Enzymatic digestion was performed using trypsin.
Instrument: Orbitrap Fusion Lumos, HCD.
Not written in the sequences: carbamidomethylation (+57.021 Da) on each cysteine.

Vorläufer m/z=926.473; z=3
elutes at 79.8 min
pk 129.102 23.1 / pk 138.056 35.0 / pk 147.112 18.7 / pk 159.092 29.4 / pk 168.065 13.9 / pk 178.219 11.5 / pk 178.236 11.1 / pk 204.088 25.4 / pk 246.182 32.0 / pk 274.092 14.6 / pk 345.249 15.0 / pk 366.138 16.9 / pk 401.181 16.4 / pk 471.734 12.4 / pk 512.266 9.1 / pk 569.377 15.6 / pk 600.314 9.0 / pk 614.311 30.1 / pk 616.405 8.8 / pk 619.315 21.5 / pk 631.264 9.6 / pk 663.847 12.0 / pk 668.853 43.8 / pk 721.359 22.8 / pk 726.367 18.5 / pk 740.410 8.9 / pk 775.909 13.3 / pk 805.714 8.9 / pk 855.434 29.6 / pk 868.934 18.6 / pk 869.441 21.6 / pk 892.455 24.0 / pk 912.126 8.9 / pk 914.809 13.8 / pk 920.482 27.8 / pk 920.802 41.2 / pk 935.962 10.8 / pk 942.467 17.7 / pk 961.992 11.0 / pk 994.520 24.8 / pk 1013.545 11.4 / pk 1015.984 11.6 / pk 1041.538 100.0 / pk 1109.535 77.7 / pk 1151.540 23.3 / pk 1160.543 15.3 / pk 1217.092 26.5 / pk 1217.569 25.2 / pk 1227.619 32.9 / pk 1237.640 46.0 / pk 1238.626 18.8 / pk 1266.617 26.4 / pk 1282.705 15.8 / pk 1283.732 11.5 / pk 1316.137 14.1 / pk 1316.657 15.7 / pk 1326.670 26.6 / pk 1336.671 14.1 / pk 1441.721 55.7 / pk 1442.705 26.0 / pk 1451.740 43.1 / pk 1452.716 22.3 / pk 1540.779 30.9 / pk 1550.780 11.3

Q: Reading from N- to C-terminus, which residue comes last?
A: K, that is, lysine.

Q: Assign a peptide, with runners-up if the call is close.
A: GQREVVADSVWVDVKDSCMGTLVVK
Confidence: 99%

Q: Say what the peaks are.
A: 129.102 = y1-H2O; 147.112 = y1; 159.092 = Imm-W; 246.182 = y2; 345.249 = y3; 401.181 = WVD internal; 471.734 = b9²⁺; 512.266 = b10-H2O²⁺; 614.311 = b11²⁺; 616.405 = y6; 619.315 = y11²⁺; 663.847 = b12²⁺; 668.853 = y12²⁺; 721.359 = b13²⁺; 726.367 = y13²⁺; 740.410 = b7; 775.909 = y14²⁺; 855.434 = b8; 868.934 = y15²⁺; 869.441 = y15²⁺ isotope; 892.455 = b16²⁺; 920.482 = precursor-H2O³⁺; 920.802 = precursor-NH3³⁺; 935.962 = b17²⁺; 942.467 = b9; 961.992 = y17²⁺; 994.520 = y9; 1013.545 = a10; 1015.984 = b18²⁺; 1041.538 = b10; 1109.535 = y10; 1151.540 = b21-H2O²⁺; 1160.543 = b21²⁺; 1217.092 = b22²⁺; 1227.619 = b11; 1237.640 = y11; 1266.617 = b23²⁺; 1316.137 = b24²⁺; 1326.670 = b12; 1441.721 = b13; 1451.740 = y13; 1540.779 = b14; 1550.780 = y14

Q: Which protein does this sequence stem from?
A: Complement C3 (C3, Q2UVX4, Bos taurus), residues 540 to 564.

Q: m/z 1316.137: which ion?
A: m/z: 1316.137 | Ion: b24²⁺ | Description: the first 24 residues (GQREVVADSVWVDVKDSCMGTLVV), charge 2+